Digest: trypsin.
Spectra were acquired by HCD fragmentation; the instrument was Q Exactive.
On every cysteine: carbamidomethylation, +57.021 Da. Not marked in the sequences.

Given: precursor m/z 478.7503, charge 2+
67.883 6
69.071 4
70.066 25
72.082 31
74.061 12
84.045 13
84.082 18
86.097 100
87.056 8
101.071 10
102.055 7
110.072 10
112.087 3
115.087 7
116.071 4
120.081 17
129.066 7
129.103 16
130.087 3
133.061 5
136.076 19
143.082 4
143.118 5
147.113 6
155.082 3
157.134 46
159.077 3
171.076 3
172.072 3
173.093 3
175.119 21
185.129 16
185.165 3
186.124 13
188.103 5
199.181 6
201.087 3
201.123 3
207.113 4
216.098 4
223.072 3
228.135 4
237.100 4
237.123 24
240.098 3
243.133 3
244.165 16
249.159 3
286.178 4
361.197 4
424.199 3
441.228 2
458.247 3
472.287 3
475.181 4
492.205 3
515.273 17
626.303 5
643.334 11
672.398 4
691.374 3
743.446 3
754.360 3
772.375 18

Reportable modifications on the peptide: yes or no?
The answer is no.

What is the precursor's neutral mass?
955.486 Da. Working: subtract the proton mass 1.00728 from the m/z, then multiply by 2.

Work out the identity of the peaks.
y_1 +R 175.12, y_2 +W 361.20, y_3 +P 458.25, y_4 +G 515.27, y_5 +Q 643.33, y_6 +E 772.38, b_2 +AL 185.13, y_3-NH3 441.23, y_5-NH3 626.30, y_6-H2O 754.36, a_2 157.13, a_3 286.18, internal-GP 155.08, internal-LE 243.13, immonium P 70.07, immonium E-H2O 84.05, immonium L/I 86.10, immonium Q 101.07, immonium E 102.06, immonium R-NH3 112.09

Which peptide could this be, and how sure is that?
ALEQGPWR
Reliability: near certain

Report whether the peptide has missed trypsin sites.
No missed cleavages.

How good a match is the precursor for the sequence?
m/z (calc) = 478.7511; error = -1.6 ppm.

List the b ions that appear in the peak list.
b2.